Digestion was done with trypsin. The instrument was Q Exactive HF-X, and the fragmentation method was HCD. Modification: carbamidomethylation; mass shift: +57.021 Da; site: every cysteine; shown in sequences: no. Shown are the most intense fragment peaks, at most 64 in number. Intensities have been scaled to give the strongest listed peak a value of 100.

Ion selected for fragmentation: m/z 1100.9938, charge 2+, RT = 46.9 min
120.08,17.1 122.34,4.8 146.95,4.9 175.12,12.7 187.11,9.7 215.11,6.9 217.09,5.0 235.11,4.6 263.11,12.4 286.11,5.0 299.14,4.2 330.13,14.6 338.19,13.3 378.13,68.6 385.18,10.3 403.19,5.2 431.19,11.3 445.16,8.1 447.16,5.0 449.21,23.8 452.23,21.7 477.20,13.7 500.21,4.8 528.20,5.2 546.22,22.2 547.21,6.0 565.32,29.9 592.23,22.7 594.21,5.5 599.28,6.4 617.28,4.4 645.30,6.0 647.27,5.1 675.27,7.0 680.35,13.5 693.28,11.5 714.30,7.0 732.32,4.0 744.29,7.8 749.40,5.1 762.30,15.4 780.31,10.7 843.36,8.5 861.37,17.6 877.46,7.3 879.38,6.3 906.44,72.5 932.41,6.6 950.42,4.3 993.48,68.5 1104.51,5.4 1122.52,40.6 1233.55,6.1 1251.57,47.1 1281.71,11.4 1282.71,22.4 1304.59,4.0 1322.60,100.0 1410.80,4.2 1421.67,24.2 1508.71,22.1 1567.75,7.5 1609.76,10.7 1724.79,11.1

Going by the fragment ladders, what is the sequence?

Precursor neutral mass is 2199.973 Da (m/z 1100.9938, charge state 2+).

y series (read from the C-terminus; start 19.018, water plus a proton):
y1 175.12: +156.10 = R
y2 338.19: +163.07 = Y
y3 452.23: +114.04 = N
y4 565.32: +113.09 = L/I
y5 680.35: +115.03 = D
y7 906.44: +226.09 = a gap that fits E + P (order open)
y8 993.48: +87.04 = S
y9 1122.52: +129.04 = E
y10 1251.57: +129.05 = E
y11 1322.60: +71.03 = A
y12 1421.67: +99.07 = V
y13 1508.71: +87.04 = S
y14 1609.76: +101.05 = T
y15 1724.79: +115.03 = D
From the end of the y ladder to the whole peptide (MH+): 476.19 = a gap that this step does not resolve

b ladder, starting at 1.007 for a proton, read from the N-terminus:
b2 263.11: +262.10 = a gap that fits D + F (order open)
b3 378.13: +115.02 = D
b4 477.20: +99.07 = V
b5 592.23: +115.03 = D
b6 693.28: +101.05 = T
b7 780.31: +87.03 = S
b8 879.38: +99.07 = V
b9 950.42: +71.04 = A

That gives <262.10>DVDTSVAEES<226.09>DLNYR; these steps do not settle the rest. I and L are not distinguished.

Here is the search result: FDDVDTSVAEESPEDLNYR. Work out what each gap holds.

FD weighs 262.095, for the gap of 262.10.
PE weighs 226.095, for the gap of 226.09.
The peptide's calculated mass is 2199.944 Da.

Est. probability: 0.99
Assignments: 120.08 -> imm(F); 175.12 -> y1; 187.11 -> int. SV; 215.11 -> int. DV; 235.11 -> a2; 263.11 -> b2; 330.13 -> int. DDV; 338.19 -> y2; 378.13 -> b3; 403.19 -> int. VDTS; 445.16 -> int. DDVD; 449.21 -> a4; 452.23 -> y3; 477.20 -> b4; 565.32 -> y4; 592.23 -> b5; 617.28 -> y10-H2O++; 675.27 -> b6-H2O; 680.35 -> y5; 693.28 -> b6; 762.30 -> b7-H2O; 780.31 -> b7; 861.37 -> b8-H2O; 879.38 -> b8; 906.44 -> y7; 932.41 -> b9-H2O; 950.42 -> b9; 993.48 -> y8; 1104.51 -> y9-H2O; 1122.52 -> y9; 1233.55 -> y10-H2O; 1251.57 -> y10; 1304.59 -> y11-H2O; 1322.60 -> y11; 1421.67 -> y12; 1508.71 -> y13; 1609.76 -> y14; 1724.79 -> y15